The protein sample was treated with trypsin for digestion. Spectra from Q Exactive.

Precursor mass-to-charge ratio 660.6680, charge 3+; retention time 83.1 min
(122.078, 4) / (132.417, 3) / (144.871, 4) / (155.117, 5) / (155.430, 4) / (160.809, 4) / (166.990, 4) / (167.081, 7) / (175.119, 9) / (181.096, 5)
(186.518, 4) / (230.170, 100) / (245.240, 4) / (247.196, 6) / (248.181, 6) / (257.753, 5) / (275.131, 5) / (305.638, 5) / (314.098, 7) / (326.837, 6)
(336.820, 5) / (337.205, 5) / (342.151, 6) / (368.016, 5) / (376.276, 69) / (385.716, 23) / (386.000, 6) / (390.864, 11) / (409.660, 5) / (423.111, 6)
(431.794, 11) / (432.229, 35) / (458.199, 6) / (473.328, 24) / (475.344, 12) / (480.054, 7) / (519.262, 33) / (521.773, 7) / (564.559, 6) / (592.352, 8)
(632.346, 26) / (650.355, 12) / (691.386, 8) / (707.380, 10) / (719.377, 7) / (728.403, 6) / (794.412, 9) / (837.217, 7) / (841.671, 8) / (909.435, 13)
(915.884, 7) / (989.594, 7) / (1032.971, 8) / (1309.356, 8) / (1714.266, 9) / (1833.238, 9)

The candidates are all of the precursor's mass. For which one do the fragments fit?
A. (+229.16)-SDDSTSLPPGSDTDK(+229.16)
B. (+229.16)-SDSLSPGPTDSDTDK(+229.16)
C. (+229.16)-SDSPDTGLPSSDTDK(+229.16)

B, peptide (+229.16)-SDSLSPGPTDSDTDK(+229.16).

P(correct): 0.99
Ion assignments: 230.170 tag ion; 376.276 y1+; 432.229 b2+; 519.262 b3+; 592.352 y3+; 632.346 b4+; 691.386 a5+; 707.380 y4+; 719.377 b5+; 794.412 y5+; 909.435 y6+